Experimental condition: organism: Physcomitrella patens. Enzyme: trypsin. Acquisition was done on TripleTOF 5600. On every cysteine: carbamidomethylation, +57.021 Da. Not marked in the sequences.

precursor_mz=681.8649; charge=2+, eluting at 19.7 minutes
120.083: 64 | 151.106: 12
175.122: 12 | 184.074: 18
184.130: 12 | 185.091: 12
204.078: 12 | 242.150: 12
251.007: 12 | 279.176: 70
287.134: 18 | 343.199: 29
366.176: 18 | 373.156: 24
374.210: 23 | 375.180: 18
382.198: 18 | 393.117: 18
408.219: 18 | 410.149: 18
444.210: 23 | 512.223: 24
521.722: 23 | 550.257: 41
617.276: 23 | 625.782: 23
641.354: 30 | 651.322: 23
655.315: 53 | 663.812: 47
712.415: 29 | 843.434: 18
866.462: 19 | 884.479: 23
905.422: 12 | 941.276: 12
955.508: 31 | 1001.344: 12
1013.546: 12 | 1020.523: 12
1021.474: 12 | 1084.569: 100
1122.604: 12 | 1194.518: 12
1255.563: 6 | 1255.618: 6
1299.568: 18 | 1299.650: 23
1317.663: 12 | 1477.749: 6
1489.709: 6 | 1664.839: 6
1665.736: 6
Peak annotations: 120.083 = imm. F, 242.150 = b3, 279.176 = y2, 287.134 = int TGGA, 343.199 = b4, 408.219 = y3, 641.354 = b8, 866.462 = b11-H2O, 884.479 = b11, 955.508 = b12, 1020.523 = y11, 1084.569 = b13
ID: GAITGGAIATAAEFL, probability 0.70